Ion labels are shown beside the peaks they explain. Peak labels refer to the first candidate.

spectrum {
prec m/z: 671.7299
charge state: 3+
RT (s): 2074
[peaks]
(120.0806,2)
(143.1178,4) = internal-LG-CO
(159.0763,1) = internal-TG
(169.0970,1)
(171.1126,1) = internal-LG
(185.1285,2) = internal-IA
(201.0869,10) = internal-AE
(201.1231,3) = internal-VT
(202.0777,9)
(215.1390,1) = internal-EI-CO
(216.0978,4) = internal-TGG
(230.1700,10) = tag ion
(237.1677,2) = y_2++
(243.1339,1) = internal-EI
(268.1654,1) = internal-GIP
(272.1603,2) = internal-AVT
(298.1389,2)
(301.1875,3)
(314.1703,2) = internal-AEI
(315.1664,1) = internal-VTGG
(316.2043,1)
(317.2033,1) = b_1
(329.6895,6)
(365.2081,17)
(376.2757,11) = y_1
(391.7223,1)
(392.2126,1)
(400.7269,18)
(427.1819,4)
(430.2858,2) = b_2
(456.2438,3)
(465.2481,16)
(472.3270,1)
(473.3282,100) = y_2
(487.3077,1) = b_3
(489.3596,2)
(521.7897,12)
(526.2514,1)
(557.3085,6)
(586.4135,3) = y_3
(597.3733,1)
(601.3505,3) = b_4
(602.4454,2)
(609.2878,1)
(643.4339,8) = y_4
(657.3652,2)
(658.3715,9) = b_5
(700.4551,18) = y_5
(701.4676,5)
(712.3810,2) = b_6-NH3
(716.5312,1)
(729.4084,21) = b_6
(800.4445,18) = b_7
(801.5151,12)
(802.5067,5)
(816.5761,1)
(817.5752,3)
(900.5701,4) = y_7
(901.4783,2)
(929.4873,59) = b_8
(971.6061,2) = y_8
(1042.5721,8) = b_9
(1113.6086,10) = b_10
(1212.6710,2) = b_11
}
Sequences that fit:
* [TMT6plex]-SLGNGAAEIAVTGGIPK[TMT6plex] | 0.99
Chemical formula: C83[13C]8H155N21[15N]2O27
Calculated mass: 2012.1672 Da
Share of listed intensity explained: 70%
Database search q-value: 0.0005
Source protein: Uncharacterized protein (EU348_03895, A0A411DJ26)
Residues: 261-277
Precursor neutral mass: 2012.168 Da
Stretches of unproven order: none

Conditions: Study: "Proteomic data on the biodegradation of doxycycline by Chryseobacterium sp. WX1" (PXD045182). The sample under study is from Chryseobacterium sp. P567. Digest: trypsin. MS/MS on Orbitrap Exploris 480, fragmentation by HCD.